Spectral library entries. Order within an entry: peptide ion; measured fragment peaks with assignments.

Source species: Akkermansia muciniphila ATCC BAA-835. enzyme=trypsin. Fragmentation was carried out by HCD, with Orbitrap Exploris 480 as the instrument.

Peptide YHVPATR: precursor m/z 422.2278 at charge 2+
- 104.053[1]
- 110.071[9] (H immonium)
- 115.087[1]
- 129.102[9]
- 130.086[1]
- 136.075[6] (Y immonium)
- 147.113[2]
- 155.081[1]
- 158.092[2] (y1-17)
- 166.061[10]
- 169.097[1] (int. PA)
- 173.128[1]
- 175.119[12] (y1)
- 182.092[1]
- 185.165[4]
- 197.128[2] (int. VP)
- 199.180[1]
- 209.140[9] (int. HV-28)
- 215.139[4]
- 226.119[2]
- 228.113[3]
- 237.134[10] (int. HV)
- 244.168[1]
- 246.156[3]
- 259.141[2] (y2-17)
- 272.172[14]
- 273.134[12] (a2)
- 284.103[15]
- 288.203[5]
- 301.129[69] (b2)
- 301.684[1]
- 321.710[2]
- 340.695[16] (y6^2)
- 358.230[1]
- 359.241[4]
- 369.224[4]
- 372.735[2]
- 382.182[2]
- 384.223[1]
- 400.197[25] (b3)
- 403.230[1]
- 413.745[10]
- 426.249[1] (y4-18)
- 427.229[5] (y4-17)
- 428.246[2]
- 444.256[100] (y4)
- 482.310[1]
- 487.335[3]
- 500.280[2]
- 525.312[2] (y5-18)
- 526.301[2] (y5-17)
- 543.324[59] (y5)
- 552.276[1]
- 553.276[3]
- 556.284[5]
- 583.359[4]
- 602.362[8]
- 616.397[1]
- 617.304[1]
- 631.376[7]
- 642.418[1]
- 643.367[1]
- 680.385[3] (y6)
- 744.466[3]
Match confidence: near certain

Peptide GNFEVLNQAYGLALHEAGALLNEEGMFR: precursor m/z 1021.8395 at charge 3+
- 119.081[20]
- 120.081[25] (F immonium)
- 129.102[11]
- 172.071[16] (b2)
- 195.076[13]
- 230.113[62]
- 277.118[14]
- 319.140[14] (b3)
- 326.153[22]
- 431.156[14] (b4-17)
- 448.182[18] (b4)
- 505.743[20]
- 514.746[15]
- 541.260[36]
- 547.247[14] (b5)
- 550.266[17]
- 555.260[11]
- 585.784[40]
- 635.318[14]
- 655.814[17]
- 700.324[19]
- 787.373[12] (y14^2)
- 800.926[12]
- 813.394[21]
- 857.469[10]
- 900.427[13]
- 914.005[13]
- 929.413[11]
- 941.461[13]
- 946.493[11]
- 964.497[15] (y18^2)
- 978.037[48]
- 995.464[12] (y8)
- 1028.560[78]
- 1042.509[13]
- 1046.028[17] (y19^2)
- 1064.083[24]
- 1065.061[14]
- 1081.539[29] (y20^2)
- 1099.532[10]
- 1121.106[49]
- 1137.053[13] (y21-17^2)
- 1145.575[12] (y21^2)
- 1170.573[54]
- 1178.610[82]
- 1202.591[37] (y22^2)
- 1235.632[25]
- 1236.611[28] (y11)
- 1244.131[100]
- 1250.632[10] (y23-17^2)
- 1259.128[38] (y23^2)
- 1269.625[20]
- 1285.163[16]
- 1285.646[49]
- 1293.667[72]
- 1307.648[16] (y12)
- 1308.663[25] (y24^2)
- 1309.632[14]
- 1343.199[28]
- 1378.722[21]
- 1399.675[12]
- 1436.685[12] (y13)
- 1457.750[10]
- 1573.735[12] (y14)
Match confidence: near certain

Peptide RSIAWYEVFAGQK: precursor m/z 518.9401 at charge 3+
- 101.071[6] (Q immonium)
- 102.055[25] (E immonium)
- 120.081[25] (F immonium)
- 129.102[23] (y1-18)
- 130.065[23]
- 136.075[92] (Y immonium)
- 147.113[10] (y1)
- 159.091[48] (W immonium)
- 171.112[7]
- 175.119[10]
- 181.097[6]
- 187.088[12]
- 187.145[7]
- 199.108[7]
- 219.112[6] (int. FA)
- 241.130[10]
- 260.108[7]
- 275.172[6] (y2)
- 275.653[7] (y5^2)
- 281.051[6]
- 293.113[13] (int. YE)
- 293.159[6]
- 299.062[16]
- 307.674[7] (b5^2)
- 332.191[27] (y3)
- 357.225[8] (b3)
- 375.208[8]
- 400.268[14] (a4)
- 403.230[34] (y4)
- 428.262[59] (b4)
- 428.772[6]
- 462.752[7]
- 468.293[6]
- 476.254[7]
- 495.257[6]
- 521.811[29]
- 533.278[7]
- 550.298[70] (y5)
- 579.323[34]
- 586.346[28] (a5)
- 614.340[100] (b5)
- 634.840[8]
- 635.339[9]
- 643.846[51]
- 648.344[7]
- 649.365[53] (y6)
- 657.371[14]
- 679.366[12]
- 713.390[7]
- 727.873[21]
- 749.408[14] (a6)
- 759.470[7]
- 760.410[10]
- 761.394[6]
- 777.401[39] (b6)
- 778.409[51] (y7)
- 842.443[12]
- 843.459[6]
- 878.451[8] (a7)
- 906.446[58] (b7)
- 923.496[9]
- 941.475[14] (y8)
- 1005.525[7]
- 1056.582[8]
Match confidence: near certain